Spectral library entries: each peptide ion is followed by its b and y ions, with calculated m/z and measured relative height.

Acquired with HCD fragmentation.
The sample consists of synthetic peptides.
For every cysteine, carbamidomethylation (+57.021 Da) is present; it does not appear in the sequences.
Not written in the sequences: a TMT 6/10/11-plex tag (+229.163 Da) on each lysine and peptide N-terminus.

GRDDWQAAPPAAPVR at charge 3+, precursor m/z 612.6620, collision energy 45
<pre>
175.119,0.280 [y_1]
222.150,0.060 [b_2 2+]
257.161,0.060 [y_5 2+]
274.187,0.010 [y_2]
279.664,0.190 [b_3 2+]
287.192,0.020 [b_1]
305.687,0.080 [y_6 2+]
337.177,1.000 [b_4 2+]
354.214,0.310 [y_7 2+]
371.240,0.120 [y_3]
425.251,0.070 [y_9 2+]
430.217,0.080 [b_5 2+]
442.277,0.090 [y_4]
443.293,0.040 [b_2]
494.246,0.360 [b_6 2+]
513.314,0.130 [y_5]
529.764,0.160 [b_7 2+]
558.320,0.030 [b_3]
565.283,0.160 [b_8 2+]
610.367,0.360 [y_6]
613.809,0.050 [b_9 2+]
662.336,0.010 [b_10 2+]
673.347,0.150 [b_4]
697.854,0.020 [b_11 2+]
707.420,0.300 [y_7]
778.457,0.070 [y_8]
831.433,0.010 [b_14 2+]
849.494,0.080 [y_9]
859.426,0.050 [b_5]
977.553,0.020 [y_10]
987.485,0.060 [b_6]
1058.522,0.040 [b_7]
1129.559,0.040 [b_8]
1163.632,0.050 [y_11]
</pre>

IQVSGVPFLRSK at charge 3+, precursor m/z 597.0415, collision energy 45
<pre>
310.208,0.030 [y_3 2+]
343.254,0.720 [b_1]
366.750,0.040 [y_4 2+]
376.276,0.300 [y_1]
463.308,0.570 [y_2]
471.313,0.840 [b_2]
488.811,0.160 [y_6 2+]
566.856,0.050 [y_8 2+]
570.381,0.270 [b_3]
610.372,0.100 [y_9 2+]
657.413,0.330 [b_4]
659.906,0.050 [y_10 2+]
663.908,0.030 [b_10 2+]
714.435,1.000 [b_5]
723.935,0.130 [y_11 2+]
732.493,0.050 [y_4]
813.503,0.390 [b_6]
879.561,0.050 [y_5]
976.614,0.470 [y_6]
1057.624,0.030 [b_8]
1075.682,0.050 [y_7]
1132.704,0.120 [y_8]
1219.736,0.350 [y_9]
1318.804,0.190 [y_10]
1446.863,0.070 [y_11]
</pre>

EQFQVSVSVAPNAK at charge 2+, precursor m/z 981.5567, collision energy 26
<pre>
359.213,0.130 [b_1]
376.276,0.350 [y_1]
447.313,0.150 [y_2]
487.271,0.150 [b_2]
634.340,0.160 [b_3]
658.409,1.000 [y_4]
729.446,0.590 [y_5]
762.398,0.260 [b_4]
828.514,0.080 [y_6]
861.467,0.400 [b_5]
915.546,0.440 [y_7]
948.499,0.200 [b_6]
1014.615,0.110 [y_8]
1047.567,0.230 [b_7]
1101.646,0.350 [y_9]
1134.599,0.100 [b_8]
1200.715,0.110 [y_10]
1233.668,0.150 [b_9]
1304.705,0.330 [b_10]
1328.774,0.060 [y_11]
</pre>

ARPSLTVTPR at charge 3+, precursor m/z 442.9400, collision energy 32
<pre>
175.119,0.410 [y_1]
229.158,0.090 [b_2 2+]
272.172,0.170 [y_2]
321.200,0.150 [b_4 2+]
373.219,0.260 [y_3]
377.742,0.070 [b_5 2+]
428.266,1.000 [b_6 2+]
472.288,0.390 [y_4]
477.800,0.350 [b_7 2+]
513.806,0.070 [y_9 2+]
528.324,0.360 [b_8 2+]
573.336,0.700 [y_5]
641.393,0.060 [b_4]
686.420,0.260 [y_6]
773.452,0.110 [y_7]
855.525,0.150 [b_6]
870.504,0.210 [y_8]
</pre>

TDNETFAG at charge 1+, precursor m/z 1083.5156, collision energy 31
<pre>
331.218,0.250 [b_1]
446.245,1.000 [b_2]
560.288,0.330 [b_3]
689.330,0.790 [b_4]
790.378,0.700 [b_5]
937.446,0.640 [b_6]
1008.484,0.410 [b_7]
</pre>